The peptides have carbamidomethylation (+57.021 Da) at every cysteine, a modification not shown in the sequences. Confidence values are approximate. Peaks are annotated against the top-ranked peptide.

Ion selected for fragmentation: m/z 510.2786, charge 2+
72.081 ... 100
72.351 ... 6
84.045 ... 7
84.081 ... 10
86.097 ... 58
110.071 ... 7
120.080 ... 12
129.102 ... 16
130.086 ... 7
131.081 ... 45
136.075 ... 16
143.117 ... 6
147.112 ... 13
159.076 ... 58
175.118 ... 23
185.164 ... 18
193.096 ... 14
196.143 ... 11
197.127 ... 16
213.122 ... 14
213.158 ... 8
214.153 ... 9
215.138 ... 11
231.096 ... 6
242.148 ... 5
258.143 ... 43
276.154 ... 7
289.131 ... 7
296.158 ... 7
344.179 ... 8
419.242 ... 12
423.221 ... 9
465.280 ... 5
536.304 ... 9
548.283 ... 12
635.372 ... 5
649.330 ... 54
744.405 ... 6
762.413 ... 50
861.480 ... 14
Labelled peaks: y1 at 175.12, y3 at 419.24, y4 at 548.28, y5 at 649.33, y6 at 762.41, y7 at 861.48, b2 at 159.08, b3 at 258.14, y2-NH3 at 289.13, y6-H2O at 744.41, a2 at 131.08, internal-VL-CO at 185.16, internal-LT-H2O at 197.13, internal-VL at 213.16, internal-LT at 215.14, internal-TE at 231.10, internal-LTE at 344.18, imm(V) at 72.08, imm(E-H2O) at 84.05, imm(L/I) at 86.10
Match: SAVLTELMR - near certain
Modifications: none
Chemical formula: C43H78N12O14S
Monoisotopic mass: 1018.5481 Da
Precursor mass error: -5.4 ppm
Bonds covered: 6 of 8
Protein: Uncharacterized protein (NITMOv2_1049, A0A0K2G967)
Taxon: Nitrospira moscoviensis
Stretches of unproven order: S1-A2, L7-M8

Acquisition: The sample analysed here came from Nitrospira moscoviensis. Recorded for this sample: run type: fraction series; strain: M-1; genome: NZ_CP011801.1; material: cells; medium: NOB mineral salts medium with nitrite; setting: membrane bioreactor, steady state; extract: soluble protein fraction, high pH reversed-phase fractionated; fraction: high pH fraction 5. Peptides were produced with trypsin as the protease. What were the spectra measured on? Q Exactive.